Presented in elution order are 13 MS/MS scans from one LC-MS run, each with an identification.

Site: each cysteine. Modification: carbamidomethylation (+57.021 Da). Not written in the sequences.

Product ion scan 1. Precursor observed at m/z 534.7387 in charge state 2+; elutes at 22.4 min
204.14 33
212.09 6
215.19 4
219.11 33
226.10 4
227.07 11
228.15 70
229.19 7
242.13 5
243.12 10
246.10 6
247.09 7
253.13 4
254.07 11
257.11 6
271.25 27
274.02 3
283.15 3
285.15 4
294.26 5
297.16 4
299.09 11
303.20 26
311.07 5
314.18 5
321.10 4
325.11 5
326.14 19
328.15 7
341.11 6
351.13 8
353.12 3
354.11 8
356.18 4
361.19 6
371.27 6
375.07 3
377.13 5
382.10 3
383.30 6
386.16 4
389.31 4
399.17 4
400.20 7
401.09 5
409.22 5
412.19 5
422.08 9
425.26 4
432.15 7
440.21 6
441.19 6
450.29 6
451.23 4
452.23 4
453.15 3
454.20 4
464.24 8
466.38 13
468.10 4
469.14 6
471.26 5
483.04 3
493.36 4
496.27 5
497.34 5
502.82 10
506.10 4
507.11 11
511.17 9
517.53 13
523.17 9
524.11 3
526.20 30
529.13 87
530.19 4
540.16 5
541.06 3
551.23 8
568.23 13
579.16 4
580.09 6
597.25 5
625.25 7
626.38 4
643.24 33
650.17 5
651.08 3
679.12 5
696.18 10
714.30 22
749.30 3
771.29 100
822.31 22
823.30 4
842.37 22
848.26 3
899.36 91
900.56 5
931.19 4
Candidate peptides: {"M(ox)VGDADSMVK": "90%"}
Species: Bacillus subtilis
Neutral mass: 1067.463 Da
Explained peaks:
- 246.10: y2 +VK
- 377.13: y3 +M
- 464.24: y4 +S
- 326.14: y6(2+) +AD
- 822.31: y8 +GD
- 247.09: b2 +M(ox)V
- 228.15: y2-H2O
- 219.11: a2
- 526.20: precursor-H2O(2+)

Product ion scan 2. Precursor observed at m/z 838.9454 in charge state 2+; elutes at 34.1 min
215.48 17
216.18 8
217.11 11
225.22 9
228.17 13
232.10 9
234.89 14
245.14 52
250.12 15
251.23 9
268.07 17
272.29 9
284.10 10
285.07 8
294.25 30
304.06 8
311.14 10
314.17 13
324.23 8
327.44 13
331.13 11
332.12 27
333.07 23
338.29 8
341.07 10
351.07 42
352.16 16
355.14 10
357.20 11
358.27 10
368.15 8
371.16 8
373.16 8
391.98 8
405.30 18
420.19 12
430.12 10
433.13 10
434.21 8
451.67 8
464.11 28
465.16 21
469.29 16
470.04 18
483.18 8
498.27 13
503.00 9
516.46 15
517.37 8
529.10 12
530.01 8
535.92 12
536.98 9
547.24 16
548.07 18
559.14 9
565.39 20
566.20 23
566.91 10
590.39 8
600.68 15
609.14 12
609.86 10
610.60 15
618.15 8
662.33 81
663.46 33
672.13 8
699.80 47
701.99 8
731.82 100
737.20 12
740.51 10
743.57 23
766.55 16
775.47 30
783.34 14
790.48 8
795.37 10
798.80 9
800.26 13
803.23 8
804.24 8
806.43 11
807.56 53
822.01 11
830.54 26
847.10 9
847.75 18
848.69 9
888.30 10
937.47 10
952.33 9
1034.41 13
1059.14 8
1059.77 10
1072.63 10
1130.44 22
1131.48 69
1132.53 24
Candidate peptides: {"KSPM(ox)SPWGKPTLGFK": "99%"}
Species: Bacillus subtilis
Neutral mass: 1675.876 Da
Explained peaks:
- 294.25: y2 +FK
- 351.07: y3 +G
- 464.11: y4 +L
- 565.39: y5 +T
- 662.33: y6 +P
- 790.48: y7 +K
- 1130.44: y10 +PWG
- 731.82: y13(2+) +PM(ox)S
- 216.18: b2 +KS
- 547.24: b5 +PM(ox)S
- 529.10: b5-H2O
- 663.46: y6 isotope

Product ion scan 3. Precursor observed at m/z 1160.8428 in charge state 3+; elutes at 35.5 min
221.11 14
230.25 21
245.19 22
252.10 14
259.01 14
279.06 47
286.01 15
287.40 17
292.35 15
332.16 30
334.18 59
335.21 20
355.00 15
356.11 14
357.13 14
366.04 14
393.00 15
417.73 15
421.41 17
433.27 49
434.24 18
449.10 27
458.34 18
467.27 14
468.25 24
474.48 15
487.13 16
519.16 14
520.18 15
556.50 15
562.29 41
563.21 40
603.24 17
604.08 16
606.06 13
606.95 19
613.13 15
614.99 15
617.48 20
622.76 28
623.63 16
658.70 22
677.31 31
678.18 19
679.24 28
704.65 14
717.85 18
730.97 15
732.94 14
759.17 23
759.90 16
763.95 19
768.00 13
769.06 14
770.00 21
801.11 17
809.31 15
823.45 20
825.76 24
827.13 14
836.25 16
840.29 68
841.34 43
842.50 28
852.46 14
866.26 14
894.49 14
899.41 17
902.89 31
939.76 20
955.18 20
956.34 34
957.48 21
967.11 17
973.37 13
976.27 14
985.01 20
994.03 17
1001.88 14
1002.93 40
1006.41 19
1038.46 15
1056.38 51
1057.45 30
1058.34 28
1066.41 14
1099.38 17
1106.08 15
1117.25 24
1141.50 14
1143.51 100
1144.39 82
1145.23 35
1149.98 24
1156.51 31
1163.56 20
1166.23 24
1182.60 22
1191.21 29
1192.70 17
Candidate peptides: {"STYDSNGNYVTKEEDELGYATSTDYDETGKK": "90%"}
Species: Bacillus subtilis
Neutral mass: 3479.507 Da
Explained peaks:
- 332.16: y3 +GKK
- 433.27: y4 +T
- 562.29: y5 +E
- 677.31: y6 +D
- 840.29: y7 +Y
- 1056.38: y9 +TD
- 1143.51: y10 +S
- 852.46: b15(2+)
- 973.37: b17(2+) +EL
- 1001.88: b18(2+) +G
- 1038.46: y9-H2O
- 449.10: b4-H2O
- 434.24: y4 isotope
- 841.34: y7 isotope
- 1057.45: y9 isotope
- 1144.39: y10 isotope

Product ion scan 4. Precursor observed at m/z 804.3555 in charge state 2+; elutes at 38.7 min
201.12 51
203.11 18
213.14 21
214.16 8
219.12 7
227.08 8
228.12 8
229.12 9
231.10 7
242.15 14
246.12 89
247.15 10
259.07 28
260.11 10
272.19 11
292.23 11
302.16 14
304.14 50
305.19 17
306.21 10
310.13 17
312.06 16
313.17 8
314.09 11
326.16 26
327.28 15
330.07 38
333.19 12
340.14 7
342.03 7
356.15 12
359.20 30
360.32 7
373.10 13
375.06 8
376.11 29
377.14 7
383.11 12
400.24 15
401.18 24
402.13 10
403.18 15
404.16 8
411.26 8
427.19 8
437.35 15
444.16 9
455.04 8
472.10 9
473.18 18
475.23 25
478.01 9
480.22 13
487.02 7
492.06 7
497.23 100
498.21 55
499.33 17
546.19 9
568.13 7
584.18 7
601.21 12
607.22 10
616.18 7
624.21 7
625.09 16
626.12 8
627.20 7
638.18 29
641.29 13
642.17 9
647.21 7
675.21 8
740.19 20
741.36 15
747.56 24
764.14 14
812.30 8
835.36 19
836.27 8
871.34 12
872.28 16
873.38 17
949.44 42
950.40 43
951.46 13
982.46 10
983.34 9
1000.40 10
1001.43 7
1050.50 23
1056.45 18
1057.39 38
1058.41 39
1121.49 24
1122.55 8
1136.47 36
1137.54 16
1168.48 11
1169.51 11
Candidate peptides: {"AEEAAWDAYQYYK": "99%"}
Species: Bacillus subtilis
Neutral mass: 1606.696 Da
Explained peaks:
- 310.13: y2 +YK
- 473.18: y3 +Y
- 601.21: y4 +Q
- 835.36: y6 +AY
- 950.40: y7 +D
- 1136.47: y8 +W
- 201.12: b2 +AE
- 330.07: b3 +E
- 401.18: b4 +A
- 472.10: b5 +A
- 584.18: y4-NH3
- 312.06: b3-H2O
- 383.11: b4-H2O
- 302.16: a3
- 373.10: a4
- 444.16: a5
- 836.27: y6 isotope
- 951.46: y7 isotope
- 1137.54: y8 isotope

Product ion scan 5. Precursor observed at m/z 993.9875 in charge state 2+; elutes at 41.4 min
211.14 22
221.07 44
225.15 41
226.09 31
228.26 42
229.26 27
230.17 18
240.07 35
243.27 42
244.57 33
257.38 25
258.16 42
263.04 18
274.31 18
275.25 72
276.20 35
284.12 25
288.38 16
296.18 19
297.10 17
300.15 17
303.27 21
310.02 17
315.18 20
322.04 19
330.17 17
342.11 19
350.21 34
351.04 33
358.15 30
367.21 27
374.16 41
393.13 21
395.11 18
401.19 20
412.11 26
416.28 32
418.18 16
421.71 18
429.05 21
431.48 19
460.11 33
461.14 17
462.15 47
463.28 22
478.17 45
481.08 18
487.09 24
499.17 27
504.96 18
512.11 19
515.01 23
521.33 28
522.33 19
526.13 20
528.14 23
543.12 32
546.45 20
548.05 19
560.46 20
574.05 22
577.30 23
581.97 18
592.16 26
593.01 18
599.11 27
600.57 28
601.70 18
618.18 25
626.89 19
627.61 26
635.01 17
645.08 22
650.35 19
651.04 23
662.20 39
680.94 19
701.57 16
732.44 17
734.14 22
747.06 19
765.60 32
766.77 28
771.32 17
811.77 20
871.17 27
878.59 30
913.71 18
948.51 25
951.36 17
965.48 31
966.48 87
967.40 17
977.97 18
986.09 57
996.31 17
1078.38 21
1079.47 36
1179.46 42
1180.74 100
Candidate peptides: {"YGEQNSETISLDEFVKK": "99%"}
Species: Bacillus subtilis
Neutral mass: 1985.960 Da
Explained peaks:
- 275.25: y2 +KK
- 374.16: y3 +V
- 521.33: y4 +F
- 650.35: y5 +E
- 765.60: y6 +D
- 878.59: y7 +L
- 965.48: y8 +S
- 1179.46: y10 +TI
- 221.07: b2 +YG
- 350.21: b3 +E
- 478.17: b4 +Q
- 592.16: b5 +N
- 460.11: b4-H2O
- 662.20: b6-NH3
- 322.04: a3

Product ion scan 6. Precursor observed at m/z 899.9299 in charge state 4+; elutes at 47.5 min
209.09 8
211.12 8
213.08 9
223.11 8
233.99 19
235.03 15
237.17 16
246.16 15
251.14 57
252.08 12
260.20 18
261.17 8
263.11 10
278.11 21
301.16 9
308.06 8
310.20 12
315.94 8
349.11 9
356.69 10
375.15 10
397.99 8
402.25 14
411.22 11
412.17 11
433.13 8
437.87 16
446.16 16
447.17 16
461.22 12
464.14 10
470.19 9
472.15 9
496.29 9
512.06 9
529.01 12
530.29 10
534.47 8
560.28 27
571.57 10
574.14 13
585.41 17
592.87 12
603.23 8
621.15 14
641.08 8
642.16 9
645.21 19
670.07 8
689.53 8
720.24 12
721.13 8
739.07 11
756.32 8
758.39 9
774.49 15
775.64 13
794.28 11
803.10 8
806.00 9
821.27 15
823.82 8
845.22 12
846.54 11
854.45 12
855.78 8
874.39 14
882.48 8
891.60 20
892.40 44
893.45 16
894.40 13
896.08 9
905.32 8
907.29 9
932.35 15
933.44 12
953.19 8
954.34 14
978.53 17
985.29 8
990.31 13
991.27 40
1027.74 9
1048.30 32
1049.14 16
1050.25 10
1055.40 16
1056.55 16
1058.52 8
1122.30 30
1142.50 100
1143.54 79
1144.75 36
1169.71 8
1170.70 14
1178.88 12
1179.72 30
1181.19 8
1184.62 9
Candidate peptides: {"LHPLVCTAYNADFDGDQMAVHVPLSAEAQAEAR": "99%"}
Species: Bacillus subtilis
Neutral mass: 3595.690 Da
Explained peaks:
- 246.16: y2 +AR
- 375.15: y3 +E
- 446.16: y4 +A
- 574.14: y5 +Q
- 645.21: y6 +A
- 932.35: y9 +SAE
- 1142.50: y11 +PL
- 603.23: y17(3+)
- 1048.30: y20(2+) +DGD
- 251.14: b2 +LH
- 461.22: b4 +PL
- 560.28: b5 +V
- 720.24: b6 +C
- 411.22: b7(2+) +T
- 892.40: b8 +A
- 1055.40: b9 +Y
- 585.41: b10(2+) +N
- 756.32: y7-H2O
- 874.39: b8-H2O
- 223.11: a2
- 433.13: a4
- 1178.88: y22(2+) or b21(2+)
- 893.45: b8 isotope
- 1143.54: y11 isotope

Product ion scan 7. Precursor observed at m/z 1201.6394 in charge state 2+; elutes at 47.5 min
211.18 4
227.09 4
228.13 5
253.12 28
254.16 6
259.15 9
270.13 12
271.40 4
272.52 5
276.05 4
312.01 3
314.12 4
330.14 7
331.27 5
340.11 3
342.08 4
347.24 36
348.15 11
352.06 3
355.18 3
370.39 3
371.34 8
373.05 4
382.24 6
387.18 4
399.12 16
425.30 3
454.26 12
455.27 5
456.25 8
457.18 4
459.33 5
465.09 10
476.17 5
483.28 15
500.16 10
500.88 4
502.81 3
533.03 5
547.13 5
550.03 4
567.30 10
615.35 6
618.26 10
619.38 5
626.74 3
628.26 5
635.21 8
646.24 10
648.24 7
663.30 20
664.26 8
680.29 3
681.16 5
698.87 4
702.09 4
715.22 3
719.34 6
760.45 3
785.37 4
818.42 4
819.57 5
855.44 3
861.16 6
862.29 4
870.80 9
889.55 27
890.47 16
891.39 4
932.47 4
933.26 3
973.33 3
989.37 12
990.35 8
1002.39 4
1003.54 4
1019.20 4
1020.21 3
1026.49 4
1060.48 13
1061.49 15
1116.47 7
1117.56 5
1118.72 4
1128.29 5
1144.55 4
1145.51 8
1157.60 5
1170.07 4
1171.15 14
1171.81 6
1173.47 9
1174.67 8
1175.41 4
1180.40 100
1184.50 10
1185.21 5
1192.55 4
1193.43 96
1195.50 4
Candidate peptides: {"IRETYPELNIIAGNVATAEATR": "99%"}
Species: Bacillus subtilis
Neutral mass: 2401.264 Da
Explained peaks:
- 276.05: y2 +TR
- 347.24: y3 +A
- 476.17: y4 +E
- 547.13: y5 +A
- 648.24: y6 +T
- 719.34: y7 +A
- 818.42: y8 +V
- 932.47: y9 +N
- 989.37: y10 +G
- 1060.48: y11 +A
- 1173.47: y12 +I
- 870.80: y17(2+)
- 1145.51: y21(2+)
- 270.13: b2 +IR
- 399.12: b3 +E
- 500.16: b4 +T
- 663.30: b5 +Y
- 760.45: b6 +P
- 889.55: b7 +E
- 1116.47: b9 +LN
- 259.15: y2-NH3
- 330.14: y3-NH3
- 253.12: b2-NH3
- 382.24: b3-NH3
- 483.28: b4-NH3
- 646.24: b5-NH3
- 371.34: a3
- 635.21: a5
- 1193.43: precursor-NH3(2+)
- 664.26: b5 isotope
- 890.47: b7 isotope
- 990.35: y10 isotope
- 1117.56: b9 isotope
- 1174.67: y12 isotope

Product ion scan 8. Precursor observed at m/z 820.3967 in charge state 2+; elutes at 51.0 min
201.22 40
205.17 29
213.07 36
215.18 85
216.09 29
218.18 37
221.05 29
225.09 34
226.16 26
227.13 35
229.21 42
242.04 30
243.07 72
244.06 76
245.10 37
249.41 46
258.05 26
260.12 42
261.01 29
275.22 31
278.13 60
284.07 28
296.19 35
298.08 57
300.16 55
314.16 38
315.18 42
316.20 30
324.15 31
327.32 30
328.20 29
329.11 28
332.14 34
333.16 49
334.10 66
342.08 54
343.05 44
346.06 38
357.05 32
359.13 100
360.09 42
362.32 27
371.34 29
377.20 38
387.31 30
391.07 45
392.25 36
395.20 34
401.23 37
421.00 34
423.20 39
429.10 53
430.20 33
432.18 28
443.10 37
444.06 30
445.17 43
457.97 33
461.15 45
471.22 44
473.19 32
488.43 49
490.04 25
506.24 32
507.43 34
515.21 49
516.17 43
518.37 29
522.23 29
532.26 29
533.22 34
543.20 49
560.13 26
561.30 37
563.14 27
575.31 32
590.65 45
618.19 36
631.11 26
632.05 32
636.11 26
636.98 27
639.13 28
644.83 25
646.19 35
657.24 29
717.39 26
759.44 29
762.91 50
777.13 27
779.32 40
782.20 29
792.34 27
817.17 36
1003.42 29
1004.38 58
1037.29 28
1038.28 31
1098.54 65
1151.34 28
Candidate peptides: {"DQDMICVYVAIGQK": "90%"}
Species: Bacillus subtilis
Neutral mass: 1638.779 Da
Explained peaks:
- 275.22: y2 +QK
- 332.14: y3 +G
- 445.17: y4 +I
- 1037.29: y9
- 244.06: b2 +DQ
- 359.13: b3 +D
- 490.04: b4 +M
- 258.05: y2-NH3

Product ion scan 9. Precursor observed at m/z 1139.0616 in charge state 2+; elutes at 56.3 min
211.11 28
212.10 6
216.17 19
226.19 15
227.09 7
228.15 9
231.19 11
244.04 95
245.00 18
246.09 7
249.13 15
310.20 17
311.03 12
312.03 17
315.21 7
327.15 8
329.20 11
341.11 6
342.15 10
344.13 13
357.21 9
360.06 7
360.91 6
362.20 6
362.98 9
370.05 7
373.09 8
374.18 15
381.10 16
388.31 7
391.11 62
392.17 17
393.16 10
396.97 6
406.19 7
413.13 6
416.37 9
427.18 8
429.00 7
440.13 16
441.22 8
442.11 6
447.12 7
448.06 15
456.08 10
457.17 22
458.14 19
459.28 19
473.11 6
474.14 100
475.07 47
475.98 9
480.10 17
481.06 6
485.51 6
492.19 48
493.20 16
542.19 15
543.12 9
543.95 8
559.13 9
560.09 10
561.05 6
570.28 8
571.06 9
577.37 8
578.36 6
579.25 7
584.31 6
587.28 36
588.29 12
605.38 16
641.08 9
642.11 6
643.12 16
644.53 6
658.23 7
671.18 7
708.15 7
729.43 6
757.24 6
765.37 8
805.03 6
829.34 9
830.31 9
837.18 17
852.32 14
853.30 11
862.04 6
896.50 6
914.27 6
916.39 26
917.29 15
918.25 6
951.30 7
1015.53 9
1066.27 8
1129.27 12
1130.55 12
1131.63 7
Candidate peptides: {"NEFTLPLVAYNVSGEYSM(ox)VK": "99%"}
Species: Bacillus subtilis
Neutral mass: 2276.109 Da
Explained peaks:
- 246.09: y2 +VK
- 393.16: y3 +M(ox)
- 480.10: y4 +S
- 643.12: y5 +Y
- 829.34: y7 +GE
- 916.39: y8 +S
- 1015.53: y9 +V
- 244.04: b2 +NE
- 391.11: b3 +F
- 492.19: b4 +T
- 605.38: b5 +L
- 228.15: y2-H2O
- 373.09: b3-H2O
- 374.18: b3-NH3
- 474.14: b4-H2O
- 587.28: b5-H2O
- 896.50: b8-H2O
- 392.17: b3 isotope
- 481.06: y4 isotope
- 493.20: b4 isotope
- 917.29: y8 isotope

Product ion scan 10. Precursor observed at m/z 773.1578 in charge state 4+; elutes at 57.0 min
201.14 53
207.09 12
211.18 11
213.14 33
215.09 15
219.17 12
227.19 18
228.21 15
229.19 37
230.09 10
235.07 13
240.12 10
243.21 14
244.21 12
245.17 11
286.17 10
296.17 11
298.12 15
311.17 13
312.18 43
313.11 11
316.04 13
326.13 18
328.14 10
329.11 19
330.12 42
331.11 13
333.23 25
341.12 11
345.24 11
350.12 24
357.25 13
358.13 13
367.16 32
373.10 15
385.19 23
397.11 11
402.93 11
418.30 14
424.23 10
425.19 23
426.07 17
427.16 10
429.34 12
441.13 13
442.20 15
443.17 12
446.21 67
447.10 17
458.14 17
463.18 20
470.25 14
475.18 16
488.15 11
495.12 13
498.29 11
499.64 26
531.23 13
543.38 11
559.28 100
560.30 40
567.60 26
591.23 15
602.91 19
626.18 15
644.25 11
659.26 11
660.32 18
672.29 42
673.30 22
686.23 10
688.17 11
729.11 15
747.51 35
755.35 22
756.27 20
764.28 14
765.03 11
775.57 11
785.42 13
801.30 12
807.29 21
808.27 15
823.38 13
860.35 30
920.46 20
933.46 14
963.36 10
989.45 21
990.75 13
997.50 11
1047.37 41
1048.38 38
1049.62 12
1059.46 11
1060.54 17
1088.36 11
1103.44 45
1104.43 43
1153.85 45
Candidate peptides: {"YADVGSLKEPDFDKVAELDPDLIIISAR": "90%"}
Species: Bacillus subtilis
Neutral mass: 3088.602 Da
Explained peaks:
- 333.23: y3 +SAR
- 446.21: y4 +I
- 559.28: y5 +I
- 672.29: y6 +I
- 785.42: y7 +L
- 997.50: y9 +PD
- 235.07: b2 +YA
- 350.12: b3 +D
- 963.36: b9
- 1060.54: b10 +P
- 989.45: b18(2+)
- 1047.37: b19(2+) +D
- 488.15: b5-H2O
- 207.09: a2
- 447.10: y4 isotope
- 560.30: y5 isotope
- 673.30: y6 isotope

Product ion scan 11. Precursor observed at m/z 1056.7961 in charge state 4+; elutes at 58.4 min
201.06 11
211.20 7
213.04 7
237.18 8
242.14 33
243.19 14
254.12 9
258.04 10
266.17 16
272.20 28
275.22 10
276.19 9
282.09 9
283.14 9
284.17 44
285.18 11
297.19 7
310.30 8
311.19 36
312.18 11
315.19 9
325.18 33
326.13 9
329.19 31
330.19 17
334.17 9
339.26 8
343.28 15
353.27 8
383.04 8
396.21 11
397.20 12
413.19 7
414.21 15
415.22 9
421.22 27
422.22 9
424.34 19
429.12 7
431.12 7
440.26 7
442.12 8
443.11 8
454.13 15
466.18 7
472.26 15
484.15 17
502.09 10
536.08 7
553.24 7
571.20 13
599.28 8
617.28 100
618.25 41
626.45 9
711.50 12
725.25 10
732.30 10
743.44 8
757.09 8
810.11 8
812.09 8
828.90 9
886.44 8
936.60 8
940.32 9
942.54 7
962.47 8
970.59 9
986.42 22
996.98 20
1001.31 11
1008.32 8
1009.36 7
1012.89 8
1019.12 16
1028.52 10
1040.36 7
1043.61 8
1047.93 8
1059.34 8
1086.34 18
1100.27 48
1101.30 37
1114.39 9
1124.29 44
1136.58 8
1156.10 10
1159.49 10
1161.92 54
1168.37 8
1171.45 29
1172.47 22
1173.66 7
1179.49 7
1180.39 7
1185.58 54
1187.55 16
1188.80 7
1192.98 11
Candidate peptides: {"AAVSLETALNSIVHFSEAGKPIQEGGPVHIYFEDPVHHK": "99%"}
Species: Bacillus subtilis
Neutral mass: 4223.155 Da
Explained peaks:
- 284.17: y2 +HK
- 421.22: y3 +H
- 211.20: y3(2+)
- 617.28: y5 +PV
- 732.30: y6 +D
- 431.12: y7(2+) +E
- 1171.45: y9 +YF
- 711.50: y11(2+) +HI
- 1100.27: y19(2+)
- 242.14: b3 +AAV
- 329.19: b4 +S
- 743.44: b8
- 970.59: b10 +LN
- 266.17: y2-H2O
- 311.19: b4-H2O
- 553.24: b6-H2O
- 942.54: a10
- 422.22: y3 isotope
- 618.25: y5 isotope
- 1172.47: y9 isotope

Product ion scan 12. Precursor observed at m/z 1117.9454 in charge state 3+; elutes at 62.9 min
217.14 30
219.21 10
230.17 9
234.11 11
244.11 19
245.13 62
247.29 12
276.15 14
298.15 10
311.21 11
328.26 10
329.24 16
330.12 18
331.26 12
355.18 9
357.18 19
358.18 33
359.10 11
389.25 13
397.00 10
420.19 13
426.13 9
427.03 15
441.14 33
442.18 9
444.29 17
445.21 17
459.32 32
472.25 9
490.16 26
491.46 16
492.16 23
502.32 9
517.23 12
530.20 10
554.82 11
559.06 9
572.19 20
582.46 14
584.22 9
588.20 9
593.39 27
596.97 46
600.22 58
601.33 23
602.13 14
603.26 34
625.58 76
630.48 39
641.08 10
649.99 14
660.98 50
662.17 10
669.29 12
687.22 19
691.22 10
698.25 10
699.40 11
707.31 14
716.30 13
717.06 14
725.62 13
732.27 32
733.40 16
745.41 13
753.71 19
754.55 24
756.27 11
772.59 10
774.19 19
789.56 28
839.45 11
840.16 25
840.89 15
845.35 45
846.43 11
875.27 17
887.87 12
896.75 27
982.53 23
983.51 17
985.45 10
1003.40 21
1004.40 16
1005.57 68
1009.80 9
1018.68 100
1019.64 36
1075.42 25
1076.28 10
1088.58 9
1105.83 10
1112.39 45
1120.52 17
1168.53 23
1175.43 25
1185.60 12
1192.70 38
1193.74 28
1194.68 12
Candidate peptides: {"KDLSGVSSTQISLPFITAGEAGPLHLELTLTR": "99%"}
Species: Bacillus subtilis
Neutral mass: 3350.814 Da
Explained peaks:
- 276.15: y2 +TR
- 389.25: y3 +L
- 490.16: y4 +T
- 603.26: y5 +L
- 732.27: y6 +E
- 845.35: y7 +L
- 982.53: y8 +H
- 1192.70: y10 +PL
- 596.97: y10(2+)
- 660.98: y12(2+) +AG
- 1018.68: y19(2+)
- 244.11: b2 +KD
- 357.18: b3 +L
- 600.22: b6 +SGV
- 687.22: b7 +S
- 774.19: b8 +S
- 875.27: b9 +T
- 1003.40: b10 +Q
- 502.32: b10(2+)
- 707.31: b14(2+)
- 1185.60: b24(2+)
- 426.13: b4-H2O
- 669.29: b7-H2O
- 756.27: b8-H2O
- 572.19: a6
- 601.33: b6 isotope
- 733.40: y6 isotope
- 846.43: y7 isotope
- 983.51: y8 isotope
- 1004.40: b10 isotope
- 1193.74: y10 isotope

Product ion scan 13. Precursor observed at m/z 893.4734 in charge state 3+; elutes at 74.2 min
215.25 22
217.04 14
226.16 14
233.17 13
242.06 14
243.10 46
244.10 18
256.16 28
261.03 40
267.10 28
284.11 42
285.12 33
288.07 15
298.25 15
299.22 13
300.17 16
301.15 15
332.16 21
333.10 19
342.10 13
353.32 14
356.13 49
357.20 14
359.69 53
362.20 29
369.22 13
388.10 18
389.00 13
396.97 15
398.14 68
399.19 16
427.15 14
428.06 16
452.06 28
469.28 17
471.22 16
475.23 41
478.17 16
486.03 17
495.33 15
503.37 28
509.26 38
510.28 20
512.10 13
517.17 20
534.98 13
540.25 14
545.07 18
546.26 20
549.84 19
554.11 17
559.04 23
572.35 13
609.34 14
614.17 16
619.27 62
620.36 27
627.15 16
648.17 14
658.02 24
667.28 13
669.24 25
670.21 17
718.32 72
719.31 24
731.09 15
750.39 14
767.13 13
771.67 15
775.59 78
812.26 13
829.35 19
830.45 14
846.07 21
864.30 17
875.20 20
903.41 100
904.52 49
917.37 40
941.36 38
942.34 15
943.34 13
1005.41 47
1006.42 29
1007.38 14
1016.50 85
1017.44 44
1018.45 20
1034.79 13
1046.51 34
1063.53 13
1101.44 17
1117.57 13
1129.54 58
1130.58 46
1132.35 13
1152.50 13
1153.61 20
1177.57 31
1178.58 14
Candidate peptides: {"HEPVGVVGQIIPWNFPLLM(ox)AMWK": "90%", "HEPVGVVGQIIPWNFPLLMAM(ox)WK": "10%"}
Species: Bacillus subtilis
Neutral mass: 2677.398 Da
Explained peaks, assuming the first:
- 333.10: y2 +WK
- 398.14: y6(2+)
- 1005.41: y8 +PL
- 503.37: y8(2+)
- 1152.50: y9 +F
- 775.59: y12(2+) +PWN
- 267.10: b2 +HE
- 619.27: b6
- 718.32: b7 +V
- 359.69: b7(2+)
- 903.41: b9 +GQ
- 1016.50: b10 +I
- 509.26: b10(2+)
- 1129.54: b11 +I
- 517.17: y4-H2O
- 620.36: b6 isotope
- 719.31: b7 isotope
- 904.52: b9 isotope
- 1006.42: y8 isotope
- 1017.44: b10 isotope
- 1130.58: b11 isotope

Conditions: The analysed material came from Bacillus subtilis subsp. subtilis NCIB 3610 = ATCC 6051 = DSM 10. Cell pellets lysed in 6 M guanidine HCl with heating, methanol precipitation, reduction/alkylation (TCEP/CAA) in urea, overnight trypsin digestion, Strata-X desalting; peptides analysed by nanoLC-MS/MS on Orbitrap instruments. Sample details: strain: NCIB 3610; material: pellicle biofilm cells; time: 32 h. The enzyme used for digestion was trypsin. MS/MS fragmentation: HCD. Low-resolution MS/MS; allow 0.5 m/z on fragment masses.